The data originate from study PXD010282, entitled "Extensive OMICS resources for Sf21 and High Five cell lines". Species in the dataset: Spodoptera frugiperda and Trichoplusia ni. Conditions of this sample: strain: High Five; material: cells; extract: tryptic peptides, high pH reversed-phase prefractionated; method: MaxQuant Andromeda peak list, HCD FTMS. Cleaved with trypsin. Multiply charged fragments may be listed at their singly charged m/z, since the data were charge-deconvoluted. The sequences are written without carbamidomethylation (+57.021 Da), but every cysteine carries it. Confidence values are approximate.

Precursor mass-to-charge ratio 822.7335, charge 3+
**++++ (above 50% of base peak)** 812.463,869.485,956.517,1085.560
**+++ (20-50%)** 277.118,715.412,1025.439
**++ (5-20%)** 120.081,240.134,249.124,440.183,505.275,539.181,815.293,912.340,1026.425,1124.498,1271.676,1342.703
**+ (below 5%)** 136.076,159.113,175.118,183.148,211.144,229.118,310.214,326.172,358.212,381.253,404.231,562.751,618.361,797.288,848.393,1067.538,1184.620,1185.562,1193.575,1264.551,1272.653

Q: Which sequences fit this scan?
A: FEYMEDPIVASVESGPPLTTQR (prob. 0.99)

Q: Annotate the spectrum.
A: 812.463 = y7; 956.517 = y9; 1085.560 = y10; 869.485 = y8; 277.118 = b2; 715.412 = y6; 1025.439 = b8; 249.124 = a2; 440.183 = b3; 815.293 = b6; 1342.703 = y13; 1124.498 = b9; 120.081 = imm(F); 505.275 = y4; 912.340 = b7; 539.181 = int YMED; 1271.676 = y12; 1184.620 = y11; 618.361 = y5; 326.172 = int DPI; 136.076 = imm(Y); 229.118 = int VE; 1067.538 = y10-H2O; 310.214 = int PIV; 175.118 = y1; 183.148 = int PI-CO; 211.144 = int PI; 358.212 = y6²⁺; 797.288 = b6-H2O; 404.231 = y3; 381.253 = int PIVA; 1264.551 = b11-H2O

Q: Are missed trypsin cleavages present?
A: Missed sites: 0.

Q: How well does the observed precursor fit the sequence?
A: We calculate m/z 822.7334, so the error is +0.1 ppm.